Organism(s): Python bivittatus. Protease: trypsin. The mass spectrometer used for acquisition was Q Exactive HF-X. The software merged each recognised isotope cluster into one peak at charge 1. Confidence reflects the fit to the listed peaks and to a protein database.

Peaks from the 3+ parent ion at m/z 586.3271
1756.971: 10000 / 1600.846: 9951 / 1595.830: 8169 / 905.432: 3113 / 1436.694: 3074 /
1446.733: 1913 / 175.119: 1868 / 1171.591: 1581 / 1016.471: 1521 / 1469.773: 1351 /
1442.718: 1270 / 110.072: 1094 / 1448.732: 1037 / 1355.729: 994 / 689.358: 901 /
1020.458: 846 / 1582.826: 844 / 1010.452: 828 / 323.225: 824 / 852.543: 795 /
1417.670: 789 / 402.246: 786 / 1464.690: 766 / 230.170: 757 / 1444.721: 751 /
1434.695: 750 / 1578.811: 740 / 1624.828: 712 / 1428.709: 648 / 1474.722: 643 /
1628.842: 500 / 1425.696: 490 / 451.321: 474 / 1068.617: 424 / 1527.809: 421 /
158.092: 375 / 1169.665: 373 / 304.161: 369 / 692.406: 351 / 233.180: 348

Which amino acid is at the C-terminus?
The residue is arginine (R).

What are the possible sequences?
#1 [+304.2071]-K[+304.2071]DSETGENIR 0.99

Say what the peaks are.
y1 = 175.119; y3 = 402.246; y6 = 689.358; y8 = 905.432; y9 = 1020.458; b2 = 852.543; b4 = 1068.617; b5 = 1169.665; b7 = 1355.729; b8 = 1469.773; y1-NH3 = 158.092; precursor = 1756.971